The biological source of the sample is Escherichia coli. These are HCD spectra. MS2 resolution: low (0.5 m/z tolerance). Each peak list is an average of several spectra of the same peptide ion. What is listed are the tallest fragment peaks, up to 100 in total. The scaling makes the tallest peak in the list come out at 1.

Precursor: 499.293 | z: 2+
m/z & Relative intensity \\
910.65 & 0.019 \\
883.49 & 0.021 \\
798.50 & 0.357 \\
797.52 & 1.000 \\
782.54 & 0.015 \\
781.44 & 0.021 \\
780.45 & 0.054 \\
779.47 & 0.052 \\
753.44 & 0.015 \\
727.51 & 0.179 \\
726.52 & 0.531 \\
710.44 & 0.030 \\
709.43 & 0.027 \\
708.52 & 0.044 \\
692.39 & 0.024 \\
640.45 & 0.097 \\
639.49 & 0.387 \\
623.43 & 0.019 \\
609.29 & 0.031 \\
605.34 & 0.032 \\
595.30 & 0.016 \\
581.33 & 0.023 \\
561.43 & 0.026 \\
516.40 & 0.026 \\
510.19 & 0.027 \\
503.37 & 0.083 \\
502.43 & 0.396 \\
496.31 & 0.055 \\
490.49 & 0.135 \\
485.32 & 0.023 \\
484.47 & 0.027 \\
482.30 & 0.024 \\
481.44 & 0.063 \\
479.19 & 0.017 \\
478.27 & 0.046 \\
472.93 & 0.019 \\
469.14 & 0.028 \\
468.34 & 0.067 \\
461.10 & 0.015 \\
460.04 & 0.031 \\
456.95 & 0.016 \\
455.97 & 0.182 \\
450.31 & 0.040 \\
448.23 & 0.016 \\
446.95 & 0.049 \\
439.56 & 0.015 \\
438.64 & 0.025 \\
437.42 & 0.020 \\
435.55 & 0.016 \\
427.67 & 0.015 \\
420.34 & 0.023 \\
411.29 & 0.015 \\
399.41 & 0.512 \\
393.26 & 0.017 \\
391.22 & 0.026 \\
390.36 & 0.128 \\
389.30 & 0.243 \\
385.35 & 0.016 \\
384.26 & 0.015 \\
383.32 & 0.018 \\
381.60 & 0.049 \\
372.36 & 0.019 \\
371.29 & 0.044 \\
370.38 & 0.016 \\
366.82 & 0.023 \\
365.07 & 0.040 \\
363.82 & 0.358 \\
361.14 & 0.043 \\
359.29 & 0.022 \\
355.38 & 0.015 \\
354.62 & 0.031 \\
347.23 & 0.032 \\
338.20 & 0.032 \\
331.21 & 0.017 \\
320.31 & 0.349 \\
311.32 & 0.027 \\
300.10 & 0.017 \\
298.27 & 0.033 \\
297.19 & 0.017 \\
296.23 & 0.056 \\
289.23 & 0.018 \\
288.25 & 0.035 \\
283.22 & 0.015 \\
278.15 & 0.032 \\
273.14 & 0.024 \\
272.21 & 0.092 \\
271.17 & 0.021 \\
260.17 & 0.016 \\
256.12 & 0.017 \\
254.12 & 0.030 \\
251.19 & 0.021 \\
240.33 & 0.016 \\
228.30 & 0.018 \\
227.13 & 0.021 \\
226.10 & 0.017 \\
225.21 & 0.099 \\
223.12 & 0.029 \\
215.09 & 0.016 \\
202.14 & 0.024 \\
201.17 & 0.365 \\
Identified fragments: 288.25 y2 +LR; 389.30 y3 +T; 502.43 y4 +I; 639.49 y5 +H; 320.31 y5²⁺; 726.52 y6 +S; 363.82 y6²⁺; 797.52 y7 +A; 399.41 y7²⁺; 455.97 y8²⁺ +L; 201.17 b2 +SL; 272.21 b3 +A; 359.29 b4 +S; 496.31 b5 +H; 609.29 b6 +I; 710.44 b7 +T; 371.29 y3-H2O; 484.47 y4-H2O; 708.52 y6-H2O; 779.47 y7-H2O; 780.45 y7-NH3; 254.12 b3-H2O; 478.27 b5-H2O; 692.39 b7-H2O; 468.34 a5; 490.49 precursor-H2O²⁺; 479.19 b5-H2O iso1; 503.37 y4 iso1; 640.45 y5 iso1; 727.51 y6 iso1; 781.44 y7-NH3 iso1; 798.50 y7 iso1
Interpretation: SLASHITLR - 99%
Modifications: none
Chemical formula: C43H76N14O13
Calculated mass: 996.5716 Da
Share of listed intensity explained: 76%
Organism: Escherichia coli